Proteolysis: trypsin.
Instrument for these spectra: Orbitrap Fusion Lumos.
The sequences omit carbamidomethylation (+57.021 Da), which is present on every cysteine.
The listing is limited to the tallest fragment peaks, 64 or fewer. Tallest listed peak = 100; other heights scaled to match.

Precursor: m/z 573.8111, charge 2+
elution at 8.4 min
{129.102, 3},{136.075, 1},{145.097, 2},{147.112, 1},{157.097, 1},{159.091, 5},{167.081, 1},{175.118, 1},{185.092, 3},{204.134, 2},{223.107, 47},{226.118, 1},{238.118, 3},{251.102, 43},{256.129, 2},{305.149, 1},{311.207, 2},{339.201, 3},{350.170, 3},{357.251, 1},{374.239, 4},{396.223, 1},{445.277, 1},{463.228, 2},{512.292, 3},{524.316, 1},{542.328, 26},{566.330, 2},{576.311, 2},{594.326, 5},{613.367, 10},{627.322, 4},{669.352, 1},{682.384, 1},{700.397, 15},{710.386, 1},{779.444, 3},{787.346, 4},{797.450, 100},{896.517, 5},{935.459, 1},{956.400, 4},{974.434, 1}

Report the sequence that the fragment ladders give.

Charge 2+ and m/z 573.8111 put the neutral mass of the precursor at 1145.608 Da.

For the y series, read from the C-terminus and start from water plus a proton (19.018):
y1 147.112: +128.094 = K
y2 204.134: +57.022 = G
y4 374.239: +170.105 = a gap (could be A + V, or G + L/I, in either order)
y5 445.277: +71.038 = A
y6 542.328: +97.051 = P
y7 613.367: +71.039 = A
y8 700.397: +87.030 = S
y9 797.450: +97.053 = P
y10 896.517: +99.067 = V
Last y ion to MH+: 250.10 = a gap (could be S + Y, in either order)

b series, read from the N-terminus, beginning at a proton (1.007):
b2 251.102: +250.095 = a gap (could be S + Y, in either order)
b3 350.170: +99.068 = V

From these steps alone: {250.095}VPSAPA{170.105}GK.

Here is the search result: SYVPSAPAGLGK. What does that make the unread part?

The gap of 250.095 is SY, calculated 250.095.
The gap of 170.105 is GL, calculated 170.106.
The peptide's calculated mass is 1145.608 Da.

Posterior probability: 99%
Labelled peaks: 797.450 (y9), 223.107 (a2), 251.102 (b2), 542.328 (y6), 700.397 (y8), 613.367 (y7), 896.517 (y10), 374.239 (y4), 350.170 (b3), 779.444 (y9-H2O), 238.118 (internal PSA-H2O), 339.201 (internal PAGL), 185.092 (internal PS), 129.102 (y1-H2O), 204.134 (y2), 256.129 (internal PSA), 157.097 (internal PS-CO), 147.112 (y1), 226.118 (internal PAG), 136.075 (Imm-Y), 167.081 (internal PS-H2O), 396.223 (internal PAGLG), 682.384 (y8-H2O), 445.277 (y5)